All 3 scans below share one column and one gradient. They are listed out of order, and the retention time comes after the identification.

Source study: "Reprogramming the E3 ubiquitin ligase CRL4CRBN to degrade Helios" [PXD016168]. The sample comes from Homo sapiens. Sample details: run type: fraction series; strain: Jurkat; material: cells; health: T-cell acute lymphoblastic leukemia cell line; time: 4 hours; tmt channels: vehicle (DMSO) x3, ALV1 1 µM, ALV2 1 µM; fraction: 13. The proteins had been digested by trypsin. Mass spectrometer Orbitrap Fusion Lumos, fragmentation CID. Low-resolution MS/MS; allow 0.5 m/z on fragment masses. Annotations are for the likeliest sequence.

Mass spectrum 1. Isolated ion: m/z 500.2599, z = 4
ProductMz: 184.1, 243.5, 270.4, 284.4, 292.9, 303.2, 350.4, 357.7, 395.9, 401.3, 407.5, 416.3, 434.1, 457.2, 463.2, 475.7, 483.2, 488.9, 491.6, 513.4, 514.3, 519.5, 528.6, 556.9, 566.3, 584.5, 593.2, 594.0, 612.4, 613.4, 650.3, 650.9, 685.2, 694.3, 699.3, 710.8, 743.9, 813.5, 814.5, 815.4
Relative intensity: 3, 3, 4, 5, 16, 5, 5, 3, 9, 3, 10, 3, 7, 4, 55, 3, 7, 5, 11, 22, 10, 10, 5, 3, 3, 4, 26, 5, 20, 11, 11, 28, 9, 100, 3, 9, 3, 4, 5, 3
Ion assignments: 694.3: y12(2+), 463.2: y12(3+), 593.2: y10(2+) or b8(2+), 513.4: b2, 612.4: b3, 650.3: y11(2+), 613.4: b3 iso1, 519.5: y9(2+), 407.5: y7(2+), 514.3: b2 iso1, 710.8: b10(2+), 395.9: y10(3+), 685.2: y12-H2O(2+) or y12-NH3(2+), 814.5: b5, 303.2: y3, 813.5: y7, 416.3: y4, 815.4: b5 iso1, 475.7: y8(2+)
Candidates: {"[TMT6plex]-PWVSDFSHPHYLAGR": "almost certain, 99%"}
Recorded at 112.3 min

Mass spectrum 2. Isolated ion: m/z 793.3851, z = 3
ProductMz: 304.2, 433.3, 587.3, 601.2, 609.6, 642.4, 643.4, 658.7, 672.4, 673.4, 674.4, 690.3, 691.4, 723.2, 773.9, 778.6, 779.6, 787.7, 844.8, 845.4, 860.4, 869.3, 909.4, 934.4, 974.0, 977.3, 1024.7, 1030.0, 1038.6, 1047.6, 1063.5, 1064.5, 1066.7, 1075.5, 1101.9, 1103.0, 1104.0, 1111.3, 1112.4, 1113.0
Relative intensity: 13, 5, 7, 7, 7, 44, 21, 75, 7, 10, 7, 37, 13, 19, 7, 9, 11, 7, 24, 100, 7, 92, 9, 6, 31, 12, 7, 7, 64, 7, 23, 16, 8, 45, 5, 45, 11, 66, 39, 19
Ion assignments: 869.3: y12(2+), 658.7: b8(2+), 1103.0: b15(2+), 642.4: b4, 690.3: y5, 844.8: b11(2+), 1063.5: y8, 643.4: b4 iso1, 723.2: b9(2+), 1064.5: y8 iso1, 304.2: y2, 691.4: y5 iso1, 977.3: y14(2+), 673.4: y5-NH3, 778.6: b10-H2O(2+), 909.4: b12(2+), 601.2: b7(2+), 672.4: y5-H2O, 934.4: y7, 433.3: y3
Candidates: {"[TMT6plex]-PVTDSNK[TMT6plex]DEEDQEEER": "almost certain, 99%"}
Recorded at 18.8 min

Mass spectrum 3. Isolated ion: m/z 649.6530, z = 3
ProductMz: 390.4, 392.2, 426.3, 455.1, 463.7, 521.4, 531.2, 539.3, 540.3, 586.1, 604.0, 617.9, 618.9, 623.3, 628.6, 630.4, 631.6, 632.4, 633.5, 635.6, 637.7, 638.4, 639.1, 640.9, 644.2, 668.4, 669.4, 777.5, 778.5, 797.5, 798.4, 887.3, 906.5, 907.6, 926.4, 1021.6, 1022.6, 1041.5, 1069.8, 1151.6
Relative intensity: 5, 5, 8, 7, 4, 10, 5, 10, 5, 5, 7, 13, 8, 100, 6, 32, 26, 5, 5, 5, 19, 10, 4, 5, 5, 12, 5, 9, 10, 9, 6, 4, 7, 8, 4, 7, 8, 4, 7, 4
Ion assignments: 630.4: b4, 668.4: y5, 521.4: y8(2+), 539.3: y4, 777.5: b5, 797.5: y6, 426.3: y3, 906.5: b6, 1021.6: b7, 798.4: y6 iso1, 669.4: y5 iso1, 926.4: y7, 463.7: y7(2+), 1041.5: y8
Candidates: {"[TMT6plex]-PFGVFEDEEELNHR": "almost certain, 99%"}
Recorded at 123.0 min